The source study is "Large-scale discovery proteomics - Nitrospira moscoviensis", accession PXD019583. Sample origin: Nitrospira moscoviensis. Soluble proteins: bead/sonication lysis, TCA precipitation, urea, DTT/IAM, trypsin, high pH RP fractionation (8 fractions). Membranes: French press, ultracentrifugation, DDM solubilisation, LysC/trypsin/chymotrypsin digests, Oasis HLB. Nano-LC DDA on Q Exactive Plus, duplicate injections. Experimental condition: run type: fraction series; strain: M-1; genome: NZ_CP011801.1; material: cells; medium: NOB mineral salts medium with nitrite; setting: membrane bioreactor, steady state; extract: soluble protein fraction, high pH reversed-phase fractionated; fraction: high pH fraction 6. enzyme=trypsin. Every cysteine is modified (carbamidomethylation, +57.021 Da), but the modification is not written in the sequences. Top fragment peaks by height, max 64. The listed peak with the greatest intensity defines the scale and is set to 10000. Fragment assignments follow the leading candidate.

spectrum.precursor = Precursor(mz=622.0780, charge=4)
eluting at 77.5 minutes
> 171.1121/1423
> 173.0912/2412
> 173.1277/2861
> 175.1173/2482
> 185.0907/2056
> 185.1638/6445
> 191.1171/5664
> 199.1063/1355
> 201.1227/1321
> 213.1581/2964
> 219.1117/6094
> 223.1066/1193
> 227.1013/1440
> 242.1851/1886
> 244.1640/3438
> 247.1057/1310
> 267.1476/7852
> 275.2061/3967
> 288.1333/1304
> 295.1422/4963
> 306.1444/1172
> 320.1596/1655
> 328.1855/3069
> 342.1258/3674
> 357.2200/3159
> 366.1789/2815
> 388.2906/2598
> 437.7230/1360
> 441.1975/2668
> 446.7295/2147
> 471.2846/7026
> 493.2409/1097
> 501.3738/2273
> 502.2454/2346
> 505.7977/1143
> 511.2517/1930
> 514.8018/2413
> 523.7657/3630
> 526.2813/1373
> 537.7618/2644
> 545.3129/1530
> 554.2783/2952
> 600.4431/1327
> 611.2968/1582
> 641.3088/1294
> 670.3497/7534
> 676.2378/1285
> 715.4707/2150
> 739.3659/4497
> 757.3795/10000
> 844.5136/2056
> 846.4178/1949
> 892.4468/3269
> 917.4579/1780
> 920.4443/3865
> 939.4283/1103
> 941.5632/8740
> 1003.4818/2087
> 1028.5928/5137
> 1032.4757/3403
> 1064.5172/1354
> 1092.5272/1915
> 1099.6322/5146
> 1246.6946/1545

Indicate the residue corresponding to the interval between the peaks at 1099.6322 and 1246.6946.
The peaks are 147.0624 apart, matching phenylalanine (F) with residue mass 147.0684.

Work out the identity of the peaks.
275.2061 is y2, 388.2906 is y3, 501.3738 is y4, 600.4431 is y5, 715.4707 is y6, 844.5136 is y7, 941.5632 is y8, 471.2846 is y8^2, 1028.5928 is y9, 514.8018 is y9^2, 1099.6322 is y10, 1246.6946 is y11, 201.1227 is b2, 357.2200 is b3, 670.3497 is b6, 757.3795 is b7, 920.4443 is b8, 511.2517 is b9^2, 1092.5272 is b10, 505.7977 is y9-18^2, 739.3659 is b7-18, 1003.4818 is b9-18, 502.2454 is b9-18^2, 537.7618 is b10-18^2, 611.2968 is b11-18^2, 173.1277 is a2, 892.4468 is a8, 171.1121 is int. PT-28, 173.0912 is int. TA, 185.0907 is int. SP, 191.1171 is int. AF-28, 199.1063 is int. PT, 219.1117 is int. AF, 227.1013 is int. PE, 242.1851 is int. IK, 267.1476 is int. FF-28, 288.1333 is int. FAS-18, 295.1422 is int. FF, 306.1444 is int. FAS, 320.1596 is int. TAF, 342.1258 is int. PED, 366.1789 is int. AFF, 441.1975 is int. PEDV, 554.2783 is int. PEDVI

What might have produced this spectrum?
1. SLRPTDSYTAFFASPEDVIIKK (firm, 99%)
Apparently also in the isolation window: VLDAWDGMLPK, charge 2, m/z 622.82; its peaks: 213.1581 is b2, 244.1640 is y2, 328.1855 is b3, 545.3129 is y5, 846.4178 is y7, 917.4579 is y8, 1032.4757 is y9